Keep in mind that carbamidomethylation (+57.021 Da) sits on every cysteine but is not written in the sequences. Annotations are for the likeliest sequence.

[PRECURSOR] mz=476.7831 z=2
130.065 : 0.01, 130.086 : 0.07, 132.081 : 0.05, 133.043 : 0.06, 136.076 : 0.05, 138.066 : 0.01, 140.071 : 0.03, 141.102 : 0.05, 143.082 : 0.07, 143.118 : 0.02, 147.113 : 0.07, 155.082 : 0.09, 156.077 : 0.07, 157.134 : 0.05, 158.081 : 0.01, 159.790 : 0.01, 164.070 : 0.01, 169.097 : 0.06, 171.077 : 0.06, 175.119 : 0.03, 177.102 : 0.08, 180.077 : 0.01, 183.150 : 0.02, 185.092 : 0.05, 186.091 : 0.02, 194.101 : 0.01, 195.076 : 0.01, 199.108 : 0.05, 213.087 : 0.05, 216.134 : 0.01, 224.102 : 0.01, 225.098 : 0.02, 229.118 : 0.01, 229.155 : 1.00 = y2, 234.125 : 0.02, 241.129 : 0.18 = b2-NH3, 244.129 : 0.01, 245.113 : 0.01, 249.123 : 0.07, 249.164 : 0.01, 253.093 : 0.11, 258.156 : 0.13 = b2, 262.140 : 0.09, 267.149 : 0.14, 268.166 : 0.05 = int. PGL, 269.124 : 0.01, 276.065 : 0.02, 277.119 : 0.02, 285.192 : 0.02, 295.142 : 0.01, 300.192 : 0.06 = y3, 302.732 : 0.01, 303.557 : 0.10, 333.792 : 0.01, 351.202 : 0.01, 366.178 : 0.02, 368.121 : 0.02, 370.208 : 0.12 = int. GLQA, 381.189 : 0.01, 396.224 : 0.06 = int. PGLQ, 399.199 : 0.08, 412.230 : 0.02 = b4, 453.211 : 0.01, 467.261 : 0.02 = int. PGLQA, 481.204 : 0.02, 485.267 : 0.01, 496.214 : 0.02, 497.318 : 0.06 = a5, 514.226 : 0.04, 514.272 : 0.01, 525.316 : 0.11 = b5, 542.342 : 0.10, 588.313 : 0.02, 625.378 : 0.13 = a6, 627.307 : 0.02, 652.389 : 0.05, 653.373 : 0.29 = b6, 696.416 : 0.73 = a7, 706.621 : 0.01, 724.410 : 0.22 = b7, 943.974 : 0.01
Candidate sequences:
1. TRPGLQAPL (confident, 98%)
Molecular formula: C42H73N13O12
Precursor error: +1.6 ppm
Intensity explained: 57%
Bonds covered: 5 of 8
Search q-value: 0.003
Protein: Collagen alpha-2(XI) chain (COL11A2, A0A9L0SVZ6)
Species: Equus caballus
Precursor neutral mass: 951.552 Da

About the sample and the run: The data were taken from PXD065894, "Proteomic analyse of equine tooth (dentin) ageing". Origin (species): Equus caballus. The sample: material: dentin. Digestion of the proteins employed trypsin. Analysis was carried out on Q Exactive HF.